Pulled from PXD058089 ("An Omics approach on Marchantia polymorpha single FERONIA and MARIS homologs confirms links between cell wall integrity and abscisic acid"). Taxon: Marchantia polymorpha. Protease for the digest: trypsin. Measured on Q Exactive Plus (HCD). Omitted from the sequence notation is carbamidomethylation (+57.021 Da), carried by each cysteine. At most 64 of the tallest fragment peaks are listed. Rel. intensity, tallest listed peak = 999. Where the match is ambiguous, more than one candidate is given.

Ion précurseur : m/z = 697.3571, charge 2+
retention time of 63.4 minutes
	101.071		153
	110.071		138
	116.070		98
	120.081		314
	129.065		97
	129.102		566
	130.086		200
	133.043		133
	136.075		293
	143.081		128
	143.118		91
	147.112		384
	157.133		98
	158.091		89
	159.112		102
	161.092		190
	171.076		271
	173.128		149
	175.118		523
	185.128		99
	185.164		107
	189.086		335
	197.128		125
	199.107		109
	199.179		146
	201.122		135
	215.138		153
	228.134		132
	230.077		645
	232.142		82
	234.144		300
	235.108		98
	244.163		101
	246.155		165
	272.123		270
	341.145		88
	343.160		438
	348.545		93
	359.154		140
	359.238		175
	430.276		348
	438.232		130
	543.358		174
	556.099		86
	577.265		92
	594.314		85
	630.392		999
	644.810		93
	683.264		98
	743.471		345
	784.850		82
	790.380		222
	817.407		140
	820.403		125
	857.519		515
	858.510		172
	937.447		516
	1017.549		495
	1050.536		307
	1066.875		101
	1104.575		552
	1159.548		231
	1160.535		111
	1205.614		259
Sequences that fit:
1. STTSCNISIALAR - 99%
Molecular formula: C56H100N18O21S
Theoretical neutral mass: 1392.7031 Da
Error: -2.5 ppm
Matched intensity: 47%
Bond coverage: 11 of 12
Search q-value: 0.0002
Protein: Light-independent protochlorophyllide reductase iron-sulfur ATP-binding protein (chlL, P06267)
Observed mass: 1392.700 Da
Order not shown by the fragments: S1-T2
Fragment assignments:
immonium C(cam)	133.043
internal IA-CO	157.133
y1-NH3	158.091
a2	161.092
b2-H2O	171.076
internal IS-CO	173.128
y1	175.118
internal IA	185.128
b2	189.086
internal IS	201.122
internal NI	228.134
y2	246.155
b3-H2O	272.123
b4-H2O	359.154
y3	359.238
y4	430.276
y5	543.358
y11-H2O++	594.314
y6	630.392
y7	743.471
y8	857.519
y9	1017.549
y10	1104.575
y11	1205.614